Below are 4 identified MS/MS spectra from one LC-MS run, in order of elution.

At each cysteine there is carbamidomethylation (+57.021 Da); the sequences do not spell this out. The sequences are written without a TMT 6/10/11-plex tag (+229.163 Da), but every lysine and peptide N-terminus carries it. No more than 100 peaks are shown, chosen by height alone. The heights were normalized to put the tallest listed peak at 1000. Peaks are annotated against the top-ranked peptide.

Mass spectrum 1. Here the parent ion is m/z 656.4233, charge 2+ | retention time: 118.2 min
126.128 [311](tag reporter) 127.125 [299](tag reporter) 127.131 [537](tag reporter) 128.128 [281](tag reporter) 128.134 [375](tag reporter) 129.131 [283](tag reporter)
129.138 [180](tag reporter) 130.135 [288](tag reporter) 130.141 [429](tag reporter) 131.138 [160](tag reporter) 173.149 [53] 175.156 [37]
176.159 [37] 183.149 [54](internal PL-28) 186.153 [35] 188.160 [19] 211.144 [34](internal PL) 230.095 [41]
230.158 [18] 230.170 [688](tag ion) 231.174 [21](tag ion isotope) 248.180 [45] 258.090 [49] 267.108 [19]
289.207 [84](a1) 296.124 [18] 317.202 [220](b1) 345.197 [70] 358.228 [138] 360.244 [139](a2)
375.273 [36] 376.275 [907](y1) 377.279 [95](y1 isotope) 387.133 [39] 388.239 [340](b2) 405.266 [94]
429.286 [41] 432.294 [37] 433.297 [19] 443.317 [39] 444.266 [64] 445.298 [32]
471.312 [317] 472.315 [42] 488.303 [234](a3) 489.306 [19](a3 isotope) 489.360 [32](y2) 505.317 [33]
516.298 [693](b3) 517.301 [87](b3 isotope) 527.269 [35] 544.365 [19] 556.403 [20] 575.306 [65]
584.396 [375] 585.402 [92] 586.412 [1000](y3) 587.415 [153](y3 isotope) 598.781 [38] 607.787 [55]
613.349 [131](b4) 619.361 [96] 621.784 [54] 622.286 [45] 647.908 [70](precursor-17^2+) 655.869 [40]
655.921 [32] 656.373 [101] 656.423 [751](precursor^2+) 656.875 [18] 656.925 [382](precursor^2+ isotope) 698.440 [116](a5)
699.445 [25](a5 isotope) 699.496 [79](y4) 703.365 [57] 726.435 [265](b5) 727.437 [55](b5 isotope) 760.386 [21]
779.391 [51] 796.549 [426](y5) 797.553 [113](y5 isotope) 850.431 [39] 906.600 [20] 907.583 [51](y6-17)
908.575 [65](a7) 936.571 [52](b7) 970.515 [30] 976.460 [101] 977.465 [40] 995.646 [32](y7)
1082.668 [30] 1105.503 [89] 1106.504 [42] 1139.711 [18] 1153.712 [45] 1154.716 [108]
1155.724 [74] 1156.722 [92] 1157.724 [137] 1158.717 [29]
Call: SAQPLPLK
Probability: 99%
Molecular formula: C55[13C]8H108N12[15N]2O15
Monoisotopic mass: 1310.8328 Da
Precursor error: -0.5 ppm
Bonds covered: 7 of 7
Protein's organism: Homo sapiens

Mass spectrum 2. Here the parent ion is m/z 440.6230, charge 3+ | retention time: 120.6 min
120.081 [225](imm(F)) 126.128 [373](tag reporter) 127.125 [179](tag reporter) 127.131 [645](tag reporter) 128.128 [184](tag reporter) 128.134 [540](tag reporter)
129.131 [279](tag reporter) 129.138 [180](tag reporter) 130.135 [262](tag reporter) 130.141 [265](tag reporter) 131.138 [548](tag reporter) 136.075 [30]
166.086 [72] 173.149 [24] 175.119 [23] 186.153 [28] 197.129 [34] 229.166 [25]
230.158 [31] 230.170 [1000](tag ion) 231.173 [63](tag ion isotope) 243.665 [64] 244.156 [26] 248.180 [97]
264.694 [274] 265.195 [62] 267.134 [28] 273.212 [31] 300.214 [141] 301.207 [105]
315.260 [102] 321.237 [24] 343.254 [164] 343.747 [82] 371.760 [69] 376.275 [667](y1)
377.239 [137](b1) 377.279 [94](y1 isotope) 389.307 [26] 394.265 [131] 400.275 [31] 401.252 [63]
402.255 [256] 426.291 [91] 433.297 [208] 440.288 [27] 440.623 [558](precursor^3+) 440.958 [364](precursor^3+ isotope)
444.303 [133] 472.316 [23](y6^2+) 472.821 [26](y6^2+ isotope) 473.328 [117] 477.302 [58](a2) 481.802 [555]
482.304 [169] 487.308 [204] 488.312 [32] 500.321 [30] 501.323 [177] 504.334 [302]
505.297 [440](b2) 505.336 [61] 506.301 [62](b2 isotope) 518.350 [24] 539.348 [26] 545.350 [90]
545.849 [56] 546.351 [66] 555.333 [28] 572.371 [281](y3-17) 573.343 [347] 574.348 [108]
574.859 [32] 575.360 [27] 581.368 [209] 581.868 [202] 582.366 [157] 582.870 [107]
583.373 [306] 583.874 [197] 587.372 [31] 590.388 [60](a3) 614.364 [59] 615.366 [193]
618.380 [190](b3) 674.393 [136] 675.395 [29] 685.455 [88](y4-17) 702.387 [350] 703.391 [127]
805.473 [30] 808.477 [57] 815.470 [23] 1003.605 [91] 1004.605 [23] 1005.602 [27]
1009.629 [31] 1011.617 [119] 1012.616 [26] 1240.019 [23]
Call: FQILGRK
Probability: 95%
Molecular formula: C56[13C]8H108N14[15N]2O13
Monoisotopic mass: 1318.8491 Da
Precursor error: -1.4 ppm
Bonds covered: 4 of 6
Protein's organism: Homo sapiens

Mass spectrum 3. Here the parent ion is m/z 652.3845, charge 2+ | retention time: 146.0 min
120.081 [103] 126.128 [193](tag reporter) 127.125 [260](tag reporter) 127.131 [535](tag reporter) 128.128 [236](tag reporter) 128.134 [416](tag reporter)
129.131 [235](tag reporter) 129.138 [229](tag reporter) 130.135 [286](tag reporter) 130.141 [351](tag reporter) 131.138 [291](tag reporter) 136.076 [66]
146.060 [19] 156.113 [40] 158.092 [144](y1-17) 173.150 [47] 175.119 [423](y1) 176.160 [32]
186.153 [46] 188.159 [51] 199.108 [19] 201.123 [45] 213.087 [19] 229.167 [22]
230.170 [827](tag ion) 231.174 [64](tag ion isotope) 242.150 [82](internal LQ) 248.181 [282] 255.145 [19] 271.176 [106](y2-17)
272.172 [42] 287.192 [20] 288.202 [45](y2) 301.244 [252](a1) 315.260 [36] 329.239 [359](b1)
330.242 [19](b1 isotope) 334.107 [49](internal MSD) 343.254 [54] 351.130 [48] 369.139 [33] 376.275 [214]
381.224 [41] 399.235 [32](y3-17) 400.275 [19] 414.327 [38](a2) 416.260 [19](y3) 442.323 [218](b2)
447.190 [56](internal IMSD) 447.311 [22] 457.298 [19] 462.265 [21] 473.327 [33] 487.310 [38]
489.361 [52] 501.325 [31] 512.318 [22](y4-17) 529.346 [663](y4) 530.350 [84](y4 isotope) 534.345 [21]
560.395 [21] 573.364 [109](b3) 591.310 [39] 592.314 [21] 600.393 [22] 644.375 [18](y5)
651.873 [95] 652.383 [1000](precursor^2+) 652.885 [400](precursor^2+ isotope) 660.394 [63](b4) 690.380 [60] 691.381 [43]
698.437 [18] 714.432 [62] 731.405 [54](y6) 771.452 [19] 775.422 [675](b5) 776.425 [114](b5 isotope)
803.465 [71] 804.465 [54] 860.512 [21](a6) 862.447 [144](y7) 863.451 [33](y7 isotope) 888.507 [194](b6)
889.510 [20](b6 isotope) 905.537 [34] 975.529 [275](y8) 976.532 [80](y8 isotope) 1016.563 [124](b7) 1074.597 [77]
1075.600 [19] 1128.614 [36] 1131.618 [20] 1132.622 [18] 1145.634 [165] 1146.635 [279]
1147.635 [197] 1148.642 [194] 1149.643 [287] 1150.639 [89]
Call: VIMSDLQIR
Probability: 99%
Molecular formula: C54[13C]4H103N14[15N]O16S
Monoisotopic mass: 1302.7532 Da
Precursor error: +0.9 ppm
Bonds covered: 8 of 8
Protein's organism: Homo sapiens

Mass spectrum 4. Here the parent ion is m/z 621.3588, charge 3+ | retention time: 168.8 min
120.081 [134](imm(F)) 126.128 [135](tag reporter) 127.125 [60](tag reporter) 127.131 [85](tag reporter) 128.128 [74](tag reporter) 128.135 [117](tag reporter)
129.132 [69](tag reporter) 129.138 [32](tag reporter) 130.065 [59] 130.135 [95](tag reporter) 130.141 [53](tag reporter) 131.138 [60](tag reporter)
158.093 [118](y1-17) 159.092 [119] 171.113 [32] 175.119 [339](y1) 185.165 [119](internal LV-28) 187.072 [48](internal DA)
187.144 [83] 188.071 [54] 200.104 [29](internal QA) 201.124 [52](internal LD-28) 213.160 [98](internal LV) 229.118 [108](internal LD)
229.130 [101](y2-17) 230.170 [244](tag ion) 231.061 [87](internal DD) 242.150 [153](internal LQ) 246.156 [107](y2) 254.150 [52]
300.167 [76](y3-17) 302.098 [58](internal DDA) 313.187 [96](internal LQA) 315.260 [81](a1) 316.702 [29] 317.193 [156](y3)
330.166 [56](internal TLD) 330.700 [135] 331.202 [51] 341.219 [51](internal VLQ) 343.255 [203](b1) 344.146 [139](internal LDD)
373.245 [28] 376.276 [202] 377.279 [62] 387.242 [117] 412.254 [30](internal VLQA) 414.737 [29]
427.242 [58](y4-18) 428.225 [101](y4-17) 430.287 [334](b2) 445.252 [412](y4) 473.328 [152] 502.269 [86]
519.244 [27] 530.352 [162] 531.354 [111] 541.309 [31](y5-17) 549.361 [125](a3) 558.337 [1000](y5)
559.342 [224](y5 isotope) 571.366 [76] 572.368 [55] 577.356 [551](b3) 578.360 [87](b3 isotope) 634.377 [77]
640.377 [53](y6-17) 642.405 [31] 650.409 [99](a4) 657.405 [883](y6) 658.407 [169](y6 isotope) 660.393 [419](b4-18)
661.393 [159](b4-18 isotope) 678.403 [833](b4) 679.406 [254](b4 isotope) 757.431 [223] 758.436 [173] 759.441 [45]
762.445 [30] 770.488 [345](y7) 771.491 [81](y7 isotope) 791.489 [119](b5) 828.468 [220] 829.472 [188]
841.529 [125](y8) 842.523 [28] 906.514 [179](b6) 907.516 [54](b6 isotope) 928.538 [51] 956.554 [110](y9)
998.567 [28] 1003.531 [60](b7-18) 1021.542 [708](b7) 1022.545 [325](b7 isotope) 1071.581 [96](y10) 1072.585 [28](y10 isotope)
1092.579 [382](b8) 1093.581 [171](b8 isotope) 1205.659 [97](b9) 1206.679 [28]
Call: LSFTLDDALVLQAAR
Probability: 99%
Molecular formula: C81[13C]4H141N20[15N]O25
Monoisotopic mass: 1861.0512 Da
Precursor error: +1.8 ppm
Bonds covered: 14 of 14
Protein's organism: Homo sapiens

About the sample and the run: This sample is of Homo sapiens origin. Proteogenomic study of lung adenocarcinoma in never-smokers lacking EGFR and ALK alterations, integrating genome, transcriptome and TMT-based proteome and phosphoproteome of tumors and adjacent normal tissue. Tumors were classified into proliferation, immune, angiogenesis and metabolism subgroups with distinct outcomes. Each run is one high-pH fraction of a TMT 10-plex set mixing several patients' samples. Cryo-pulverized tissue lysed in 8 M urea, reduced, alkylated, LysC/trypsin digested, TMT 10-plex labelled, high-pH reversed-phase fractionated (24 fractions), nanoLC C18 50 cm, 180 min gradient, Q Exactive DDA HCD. Sample conditions: material: lung tissue; clinical group: never-smoker lung adenocarcinoma without EGFR or ALK alteration; extract: tryptic peptides, high-pH reversed-phase fraction, global proteome; fraction: 10. Proteolysis: trypsin. Precursors were fragmented using HCD; instrument: Q Exactive.